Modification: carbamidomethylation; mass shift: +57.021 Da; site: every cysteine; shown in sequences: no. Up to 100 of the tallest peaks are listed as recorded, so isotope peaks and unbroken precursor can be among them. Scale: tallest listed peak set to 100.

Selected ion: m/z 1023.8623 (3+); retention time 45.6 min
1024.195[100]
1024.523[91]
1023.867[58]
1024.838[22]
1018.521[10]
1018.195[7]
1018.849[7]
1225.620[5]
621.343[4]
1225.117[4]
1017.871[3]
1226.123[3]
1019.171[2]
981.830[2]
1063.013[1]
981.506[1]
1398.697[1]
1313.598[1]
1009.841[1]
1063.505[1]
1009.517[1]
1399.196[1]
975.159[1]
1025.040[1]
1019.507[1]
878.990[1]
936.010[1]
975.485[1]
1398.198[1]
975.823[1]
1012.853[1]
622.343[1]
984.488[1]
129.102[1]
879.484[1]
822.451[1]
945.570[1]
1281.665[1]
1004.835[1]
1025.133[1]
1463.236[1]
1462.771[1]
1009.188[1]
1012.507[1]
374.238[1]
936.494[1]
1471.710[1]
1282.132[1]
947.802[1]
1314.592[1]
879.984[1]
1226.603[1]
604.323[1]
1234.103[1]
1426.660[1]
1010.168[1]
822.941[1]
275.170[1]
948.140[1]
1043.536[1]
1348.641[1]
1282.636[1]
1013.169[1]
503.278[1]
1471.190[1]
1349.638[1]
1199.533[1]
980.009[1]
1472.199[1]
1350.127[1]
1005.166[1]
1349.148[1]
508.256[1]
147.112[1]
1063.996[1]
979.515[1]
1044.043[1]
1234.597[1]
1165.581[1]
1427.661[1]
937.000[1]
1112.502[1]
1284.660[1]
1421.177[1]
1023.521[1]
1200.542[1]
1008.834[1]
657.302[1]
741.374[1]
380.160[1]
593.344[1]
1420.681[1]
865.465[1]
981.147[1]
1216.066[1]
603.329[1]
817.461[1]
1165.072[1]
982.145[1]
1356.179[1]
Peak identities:
* 147.11 = y1 +K
* 275.17 = y2 +Q
* 374.24 = y3 +V
* 503.28 = y4 +E
* 604.32 = y5 +T
* 741.37 = y6 +H
* 984.49 = y8 +NE
* 1313.60 = y11 +NSQ
* 657.30 = y11²⁺
* 1426.66 = y12 +L
* 1063.01 = y19²⁺
* 1225.12 = y22²⁺ +PVK
* 1281.67 = y23²⁺ +L
* 1420.68 = y25²⁺ +MF
* 508.26 = b4
* 621.34 = b5 +L
* 817.46 = b7 +PV
* 945.57 = b8 +K
* 822.45 = b15²⁺
* 878.99 = b16²⁺ +L
* 936.01 = b17²⁺ +N
* 979.52 = b18²⁺ +S
* 1043.54 = b19²⁺ +Q
* 1165.07 = b21²⁺ +NE
* 1348.64 = b24²⁺ +HTE
* 1398.20 = b25²⁺ +V
* 129.10 = y1-H2O
* 603.33 = b5-H2O
* 593.34 = a5
* 1017.87 = p-H2O³⁺
* 1018.20 = p-NH3³⁺
* 380.16 = TMF internal
* 622.34 = b5 iso1
* 879.48 = b16²⁺ iso1
* 879.98 = b16²⁺ iso2
* 980.01 = b18²⁺ iso1
* 1018.52 = p-NH3³⁺ iso1
* 1018.85 = p-NH3³⁺ iso2
* 1044.04 = b19²⁺ iso1
* 1063.51 = y19²⁺ iso1
* 1165.58 = b21²⁺ iso1
* 1225.62 = y22²⁺ iso1
* 1226.12 = y22²⁺ iso2
* 1314.59 = y11 iso1
* 1349.15 = b24²⁺ iso1
* 1349.64 = b24²⁺ iso2
* 1398.70 = b25²⁺ iso1
* 1399.20 = b25²⁺ iso2
* 1421.18 = y25²⁺ iso1
* 1427.66 = y12 iso1
Putative IDs:
- KTMFLPVKPLESNSALNSQNEHTEVQK, probability 99%
Modified residues: none | Molecular formula: C133H217N37O44S | Mass error: +1.6 ppm | Matched intensity: 19% | Bonds covered: 16 of 26 | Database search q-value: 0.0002 | Protein: Pre-mRNA-splicing factor cwf28 (cwf28, O43031) | Protein's organism: Schizosaccharomyces pombe

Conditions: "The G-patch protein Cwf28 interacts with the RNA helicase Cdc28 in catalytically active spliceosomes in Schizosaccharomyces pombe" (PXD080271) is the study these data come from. Derived from Schizosaccharomyces pombe. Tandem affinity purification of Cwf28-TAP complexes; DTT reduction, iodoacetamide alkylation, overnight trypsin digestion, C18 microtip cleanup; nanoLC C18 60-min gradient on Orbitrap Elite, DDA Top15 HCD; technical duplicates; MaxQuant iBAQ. Recorded for this sample: strain: h- cwf28-TAP::KanMX4; genotype: Cwf28 C-terminally TAP-tagged; material: tandem affinity purification eluate from cells; treatment: bait: Cwf28-TAP; medium: YE + 5S, 32 °C; extract: tandem affinity purification, tryptic digest. Protease for the digest: trypsin. Acquisition details: instrument LTQ Orbitrap Elite, fragmentation HCD.